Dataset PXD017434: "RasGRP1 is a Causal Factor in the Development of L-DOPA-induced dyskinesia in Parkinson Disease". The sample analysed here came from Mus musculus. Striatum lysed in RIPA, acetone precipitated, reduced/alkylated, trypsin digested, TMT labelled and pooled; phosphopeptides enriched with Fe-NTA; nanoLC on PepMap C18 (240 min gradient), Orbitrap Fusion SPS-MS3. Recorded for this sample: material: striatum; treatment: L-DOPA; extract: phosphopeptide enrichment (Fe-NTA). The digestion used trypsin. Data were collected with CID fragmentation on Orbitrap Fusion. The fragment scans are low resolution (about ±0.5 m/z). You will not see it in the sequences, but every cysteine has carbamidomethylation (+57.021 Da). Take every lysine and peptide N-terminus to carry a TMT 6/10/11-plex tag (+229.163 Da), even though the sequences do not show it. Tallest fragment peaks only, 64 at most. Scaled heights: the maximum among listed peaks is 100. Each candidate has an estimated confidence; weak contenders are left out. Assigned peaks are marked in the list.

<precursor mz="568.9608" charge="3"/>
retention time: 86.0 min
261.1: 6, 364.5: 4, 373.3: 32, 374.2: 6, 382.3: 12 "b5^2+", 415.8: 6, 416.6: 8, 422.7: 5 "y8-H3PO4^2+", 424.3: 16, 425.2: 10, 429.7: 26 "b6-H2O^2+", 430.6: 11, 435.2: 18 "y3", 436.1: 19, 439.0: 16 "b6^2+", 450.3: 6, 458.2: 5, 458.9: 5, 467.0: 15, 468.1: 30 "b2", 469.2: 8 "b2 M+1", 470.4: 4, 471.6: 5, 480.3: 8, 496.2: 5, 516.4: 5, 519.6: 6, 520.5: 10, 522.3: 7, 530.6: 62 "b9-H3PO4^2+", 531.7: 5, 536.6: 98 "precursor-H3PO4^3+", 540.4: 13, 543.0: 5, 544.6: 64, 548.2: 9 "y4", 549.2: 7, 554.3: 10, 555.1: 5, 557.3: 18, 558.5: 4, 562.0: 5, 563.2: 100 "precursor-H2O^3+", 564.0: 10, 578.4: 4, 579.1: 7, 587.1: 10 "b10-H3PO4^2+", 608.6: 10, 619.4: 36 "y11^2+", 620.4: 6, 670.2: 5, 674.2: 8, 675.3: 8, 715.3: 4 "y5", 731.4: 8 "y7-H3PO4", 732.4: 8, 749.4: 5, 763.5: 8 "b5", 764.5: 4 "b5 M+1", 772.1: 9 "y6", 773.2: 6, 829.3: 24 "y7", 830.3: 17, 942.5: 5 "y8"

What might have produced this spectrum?
HTPPTIGGS[+79.9663]LPYR
Confidence: 0.99

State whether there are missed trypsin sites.
No missed sites.

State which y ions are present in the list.
y3, y4, y5, y6, y7, y8 and y11.

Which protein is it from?
Abl interactor 2 (Abi2, P62484), residues 293 to 305.

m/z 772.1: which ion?
The ion y6 gives the peak at m/z 772.1; it corresponds to the last 6 residues (GSLPYR), charge 1+.